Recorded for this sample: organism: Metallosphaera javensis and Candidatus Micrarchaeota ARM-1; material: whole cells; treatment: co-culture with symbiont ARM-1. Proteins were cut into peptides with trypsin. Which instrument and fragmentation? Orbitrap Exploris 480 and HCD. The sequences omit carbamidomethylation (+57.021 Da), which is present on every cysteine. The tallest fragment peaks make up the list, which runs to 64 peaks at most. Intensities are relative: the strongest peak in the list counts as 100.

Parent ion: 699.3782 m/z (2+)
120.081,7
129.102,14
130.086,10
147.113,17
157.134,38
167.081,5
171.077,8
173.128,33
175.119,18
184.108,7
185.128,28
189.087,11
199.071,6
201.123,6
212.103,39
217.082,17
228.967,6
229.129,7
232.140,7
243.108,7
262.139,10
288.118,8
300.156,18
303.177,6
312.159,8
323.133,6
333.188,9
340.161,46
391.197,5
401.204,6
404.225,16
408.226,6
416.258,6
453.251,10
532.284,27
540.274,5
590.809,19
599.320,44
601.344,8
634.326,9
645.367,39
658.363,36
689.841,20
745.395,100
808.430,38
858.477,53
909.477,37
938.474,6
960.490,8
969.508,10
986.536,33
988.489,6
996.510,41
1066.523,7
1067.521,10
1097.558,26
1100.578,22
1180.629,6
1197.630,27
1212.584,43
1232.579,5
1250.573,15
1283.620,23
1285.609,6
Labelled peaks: 175.119 is y1+ +R; 303.177 is y2+ +Q; 416.258 is y3+ +L; 601.344 is y5+ +GQ; 658.363 is y6+ +G; 745.395 is y7+ +S; 858.477 is y8+ +L; 986.536 is y9+ +Q; 1100.578 is y10+ +N; 1197.630 is y11+ +P; 599.320 is y11++; 201.123 is b2+ +SL; 540.274 is b5+ +PNQ; 969.508 is y9-NH3+; 590.809 is y11-NH3++; 173.128 is a2+; 243.108 is int. GGQ; 340.161 is int. PNQ
Match: SLPNQLSGGQLQR (high)
Modified residues: none | Bonds covered: 10 of 12